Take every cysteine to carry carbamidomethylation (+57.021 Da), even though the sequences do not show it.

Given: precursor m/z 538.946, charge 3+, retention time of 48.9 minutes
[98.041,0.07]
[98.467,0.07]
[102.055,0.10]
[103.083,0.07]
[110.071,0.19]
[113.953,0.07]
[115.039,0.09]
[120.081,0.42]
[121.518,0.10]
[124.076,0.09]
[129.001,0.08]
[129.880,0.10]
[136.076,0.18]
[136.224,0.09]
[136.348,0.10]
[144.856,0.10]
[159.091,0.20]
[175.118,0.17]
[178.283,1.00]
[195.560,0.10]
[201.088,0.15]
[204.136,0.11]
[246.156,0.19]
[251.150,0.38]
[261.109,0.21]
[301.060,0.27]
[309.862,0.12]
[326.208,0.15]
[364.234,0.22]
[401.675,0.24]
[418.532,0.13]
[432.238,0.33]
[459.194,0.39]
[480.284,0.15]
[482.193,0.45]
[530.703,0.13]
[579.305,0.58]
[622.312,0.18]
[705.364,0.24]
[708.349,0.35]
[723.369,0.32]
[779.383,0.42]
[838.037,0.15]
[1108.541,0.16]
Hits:
1. LHLEETLAEFWAR (very strong)
Modified residues: none | Chemical formula: C75H111N19O21 | Monoisotopic mass: 1613.8202 Da | Share of listed intensity explained: 47% | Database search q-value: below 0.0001 | Source protein: Glypican-1 (GPC1, P35052) | Location: 157-169 | Organism: Homo sapiens | Measured neutral mass: 1613.816 Da | Specificity: one end was not made by the enzyme
Annotation: 102.055 immonium E, 110.071 immonium H, 120.081 immonium F, 159.091 immonium W, 175.118 y1, 201.088 internal AE, 246.156 y2, 251.150 b2, 364.234 b3, 432.238 y3, 579.305 y4, 622.312 b5, 705.364 b6-H2O, 708.349 y5, 723.369 b6, 779.383 y6

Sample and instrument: The analysed material came from Homo sapiens. The study asks how leader and follower cell subpopulations, isolated from a collectively invading cancer cell population by image-guided selection (SaGA), communicate during cooperative invasion. Conditioned media from the two subpopulations were compared by label-free proteomics to define differences in their secreted proteins. Sample details: material: conditioned medium; strain: leader subpopulation. Cleaved with trypsin. Spectra were acquired by HCD fragmentation; the instrument was Thermo Orbitrap Fusion Lumos Tribrid.